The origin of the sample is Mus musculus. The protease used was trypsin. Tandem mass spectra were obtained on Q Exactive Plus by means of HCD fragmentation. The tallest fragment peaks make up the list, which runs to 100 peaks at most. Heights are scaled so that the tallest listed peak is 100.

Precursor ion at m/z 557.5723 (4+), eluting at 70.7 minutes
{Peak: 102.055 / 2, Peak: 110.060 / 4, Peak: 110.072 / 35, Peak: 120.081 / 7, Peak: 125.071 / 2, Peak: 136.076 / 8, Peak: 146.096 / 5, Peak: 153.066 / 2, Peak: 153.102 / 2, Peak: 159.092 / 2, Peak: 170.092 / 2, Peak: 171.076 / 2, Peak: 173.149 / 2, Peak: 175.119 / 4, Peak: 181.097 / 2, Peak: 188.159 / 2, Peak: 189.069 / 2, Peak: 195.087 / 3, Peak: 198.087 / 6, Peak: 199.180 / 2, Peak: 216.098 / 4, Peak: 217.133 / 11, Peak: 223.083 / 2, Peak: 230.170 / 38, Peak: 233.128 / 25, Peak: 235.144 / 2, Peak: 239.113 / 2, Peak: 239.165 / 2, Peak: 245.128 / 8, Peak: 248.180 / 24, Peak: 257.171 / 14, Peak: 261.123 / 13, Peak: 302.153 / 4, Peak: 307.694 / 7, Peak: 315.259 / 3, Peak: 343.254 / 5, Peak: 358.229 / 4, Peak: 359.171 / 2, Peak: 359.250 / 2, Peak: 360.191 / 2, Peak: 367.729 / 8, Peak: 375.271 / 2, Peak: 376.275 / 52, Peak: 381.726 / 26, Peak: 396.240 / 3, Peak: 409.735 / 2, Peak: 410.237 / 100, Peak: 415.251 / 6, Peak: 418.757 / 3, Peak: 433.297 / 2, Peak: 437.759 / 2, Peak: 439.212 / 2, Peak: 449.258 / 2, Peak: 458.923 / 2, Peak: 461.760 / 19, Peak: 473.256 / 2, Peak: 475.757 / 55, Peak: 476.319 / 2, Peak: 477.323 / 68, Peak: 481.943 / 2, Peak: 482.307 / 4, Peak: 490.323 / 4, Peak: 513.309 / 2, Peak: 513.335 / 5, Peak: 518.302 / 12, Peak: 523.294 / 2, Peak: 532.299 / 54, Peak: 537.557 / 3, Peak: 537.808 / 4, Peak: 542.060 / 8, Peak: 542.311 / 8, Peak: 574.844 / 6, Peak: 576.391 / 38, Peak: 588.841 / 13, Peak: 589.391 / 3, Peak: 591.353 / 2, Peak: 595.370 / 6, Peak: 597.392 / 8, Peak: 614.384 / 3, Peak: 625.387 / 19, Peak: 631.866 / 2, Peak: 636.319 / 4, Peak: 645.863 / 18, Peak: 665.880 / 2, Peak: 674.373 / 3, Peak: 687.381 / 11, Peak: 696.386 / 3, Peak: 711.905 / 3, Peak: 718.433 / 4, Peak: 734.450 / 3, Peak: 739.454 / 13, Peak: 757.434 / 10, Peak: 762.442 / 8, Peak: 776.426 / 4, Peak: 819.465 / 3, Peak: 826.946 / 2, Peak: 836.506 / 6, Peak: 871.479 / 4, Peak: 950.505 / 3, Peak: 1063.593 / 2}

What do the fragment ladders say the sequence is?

Precursor neutral mass is 2226.260 Da (m/z 557.5723, charge state 4+).

With water plus a proton (19.018) as the starting point, the y ladder from the C-terminus reads:
y1 376.275: +357.257 = K(+229.16)
y2 477.323: +101.048 = T
y3 576.391: +99.068 = V
y4 739.454: +163.063 = Y
y5 836.506: +97.052 = P
From the final y ion to the whole peptide (MH+): 1390.76 = a stretch of undetermined residues

Starting from a proton (1.007), the b series reads from the N-terminus:
b1 358.229: +357.222 = Q with the terminal +229.16
b2 415.251: +57.022 = G
b4 625.387: +210.136 = perhaps L/I + P (order unknown)
b5 762.442: +137.055 = H
b6 819.465: +57.023 = G
b7 950.505: +131.040 = M
b8 1063.593: +113.088 = L/I

Joining the ladders at b 1063.593 and y 836.506: 328.18 = a stretch of undetermined residues

Result: [TMT6plex]-QG[gap 210.136]HGML[gap 328.18]PYVTK[TMT6plex], incomplete where a mass is shown. Each L may be isoleucine.

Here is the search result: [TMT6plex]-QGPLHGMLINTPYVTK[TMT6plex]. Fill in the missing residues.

210.136 Da is PL, whose residues add up to 210.137.
328.18 Da is INT, whose residues add up to 328.175.
Peptide mass: 2226.260 Da (calculated).

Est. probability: 99%
Annotation:
- 376.275: y1
- 477.323: y2
- 239.165: y2++
- 576.391: y3
- 739.454: y4
- 836.506: y5
- 418.757: y5++
- 358.229: b1
- 415.251: b2
- 625.387: b4
- 762.442: b5
- 381.726: b5++
- 819.465: b6
- 410.237: b6++
- 950.505: b7
- 475.757: b7++
- 1063.593: b8
- 532.299: b8++
- 588.841: b9++
- 645.863: b10++
- 696.386: b11++
- 359.250: y1-NH3
- 523.294: b8-H2O++
- 687.381: b11-H2O++
- 597.392: a4
- 734.450: a5
- 189.069: internal GM
- 195.087: internal HG
- 198.087: internal NT-H2O
- 216.098: internal NT
- 233.128: internal PY-CO
- 261.123: internal PY
- 302.153: internal GML
- 360.191: internal PYV
- 439.212: internal LHGM
- 110.072: imm. H
- 136.076: imm. Y
- 230.170: intact tag